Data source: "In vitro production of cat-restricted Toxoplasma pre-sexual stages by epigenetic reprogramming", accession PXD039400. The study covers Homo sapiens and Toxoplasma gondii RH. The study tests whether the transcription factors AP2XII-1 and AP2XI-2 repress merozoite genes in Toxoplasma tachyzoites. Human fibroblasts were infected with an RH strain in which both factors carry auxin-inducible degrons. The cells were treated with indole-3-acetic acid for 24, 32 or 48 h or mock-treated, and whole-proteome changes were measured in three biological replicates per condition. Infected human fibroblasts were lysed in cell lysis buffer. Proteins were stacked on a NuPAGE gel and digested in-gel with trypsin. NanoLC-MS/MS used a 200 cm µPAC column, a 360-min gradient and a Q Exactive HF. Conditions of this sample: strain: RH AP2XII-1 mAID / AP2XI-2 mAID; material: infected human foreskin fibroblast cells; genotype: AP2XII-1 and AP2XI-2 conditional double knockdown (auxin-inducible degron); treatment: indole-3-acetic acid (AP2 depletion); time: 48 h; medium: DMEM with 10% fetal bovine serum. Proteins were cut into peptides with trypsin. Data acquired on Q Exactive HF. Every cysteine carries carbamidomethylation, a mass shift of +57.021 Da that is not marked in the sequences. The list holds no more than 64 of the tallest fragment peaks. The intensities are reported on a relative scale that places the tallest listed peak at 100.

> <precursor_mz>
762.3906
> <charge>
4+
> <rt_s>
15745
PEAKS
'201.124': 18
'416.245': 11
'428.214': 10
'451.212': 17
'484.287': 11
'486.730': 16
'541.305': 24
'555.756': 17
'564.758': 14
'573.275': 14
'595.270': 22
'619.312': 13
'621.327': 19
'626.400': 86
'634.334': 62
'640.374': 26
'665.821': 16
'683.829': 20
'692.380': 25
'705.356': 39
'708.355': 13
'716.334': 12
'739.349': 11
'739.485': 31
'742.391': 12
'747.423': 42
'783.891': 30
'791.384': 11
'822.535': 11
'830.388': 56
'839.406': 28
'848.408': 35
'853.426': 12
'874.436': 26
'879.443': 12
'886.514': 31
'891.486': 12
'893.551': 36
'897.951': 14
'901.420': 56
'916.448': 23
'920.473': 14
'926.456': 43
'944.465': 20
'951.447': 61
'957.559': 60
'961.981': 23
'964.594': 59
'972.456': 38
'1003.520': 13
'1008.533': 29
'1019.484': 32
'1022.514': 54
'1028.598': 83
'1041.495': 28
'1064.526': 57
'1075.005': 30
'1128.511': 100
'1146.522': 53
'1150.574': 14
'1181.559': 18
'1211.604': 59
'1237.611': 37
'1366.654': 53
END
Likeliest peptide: DLAQLVLQQDAGVESIESQMQAAHSHIK
P(correct): 0.99
Mods: none; Monoisotopic mass: 3045.5189 Da; Mass error: +4.7 ppm; Intensity explained: 32%; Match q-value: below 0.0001; From protein: SNARE domain-containing protein (BN1205_045160, V4ZLS7); Organism: Toxoplasma gondii; Neutral mass: 3045.533 Da
Peaks accounted for: [(201.124, "a2"), (428.214, "b4"), (484.287, "y4"), (541.305, "b5"), (619.312, "y11 2+"), (640.374, "b6"), (683.829, "y12 2+"), (692.380, "y6"), (705.356, "y26 4+"), (783.891, "y14 2+"), (839.406, "y15-H2O 2+"), (848.408, "y15 2+"), (874.436, "y8-NH3"), (891.486, "y8"), (897.951, "y16 2+"), (916.448, "y25 3+"), (926.456, "y17 2+"), (961.981, "y18 2+"), (1019.484, "y19 2+"), (1022.514, "y9"), (1075.005, "y20-NH3 2+"), (1150.574, "y10"), (1237.611, "y11"), (1366.654, "y12")]
Likely co-fragmented peptide: RGPFDAGEAASSLAAM[Oxidation]LPLLQR [z=3] - b5 573.275, y5 626.400, y6 739.485, y7 886.514, b9 901.420, y8 957.559, b10 972.456, y9 1028.598, b12 1146.522